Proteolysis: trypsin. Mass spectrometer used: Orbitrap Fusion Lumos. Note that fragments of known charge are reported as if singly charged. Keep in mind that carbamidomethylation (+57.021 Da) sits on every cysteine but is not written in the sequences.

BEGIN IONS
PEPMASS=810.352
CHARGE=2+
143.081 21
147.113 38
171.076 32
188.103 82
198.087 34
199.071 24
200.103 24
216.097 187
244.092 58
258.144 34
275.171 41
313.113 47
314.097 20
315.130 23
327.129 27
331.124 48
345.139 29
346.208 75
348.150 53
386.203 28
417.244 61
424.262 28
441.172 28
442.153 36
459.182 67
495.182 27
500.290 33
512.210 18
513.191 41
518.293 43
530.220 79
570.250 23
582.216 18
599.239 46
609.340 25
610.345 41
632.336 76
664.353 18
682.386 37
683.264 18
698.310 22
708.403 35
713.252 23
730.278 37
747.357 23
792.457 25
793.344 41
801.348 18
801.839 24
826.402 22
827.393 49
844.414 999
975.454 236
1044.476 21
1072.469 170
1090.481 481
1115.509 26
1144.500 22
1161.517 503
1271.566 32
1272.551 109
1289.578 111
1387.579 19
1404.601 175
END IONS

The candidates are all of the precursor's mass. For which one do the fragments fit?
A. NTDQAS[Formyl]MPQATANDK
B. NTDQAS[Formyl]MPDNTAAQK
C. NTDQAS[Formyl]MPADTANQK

Answer B: NTDQAS[Formyl]MPDNTAAQK. Matched fragment ions of the b and y series: 12 for A, 17 for B and 13 for C.

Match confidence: 90%
Peaks accounted for:
147.113	y1
275.171	y2
346.208	y3
417.244	y4
518.293	y5
632.336	y6
747.357	y7
844.414	y8
975.454	y9
1090.481	y10
1161.517	y11
1289.578	y12
1404.601	y13
216.097	b2
331.124	b3
459.182	b4
530.220	b5
258.144	y2-NH3
826.402	y8-H2O
827.393	y8-NH3
1072.469	y10-H2O
1144.500	y11-NH3
1271.566	y12-H2O
1272.551	y12-NH3
1387.579	y13-NH3
198.087	b2-H2O
199.071	b2-NH3
313.113	b3-H2O
314.097	b3-NH3
441.172	b4-H2O
442.153	b4-NH3
512.210	b5-H2O
513.191	b5-NH3
188.103	a2
801.348	parent-H2O(2+)
801.839	parent-NH3(2+)
143.081	internal AA
200.103	internal QA
244.092	internal DQ
315.130	internal DQA
327.129	internal PDN
345.139	internal TDQ
570.250	internal PDNTAA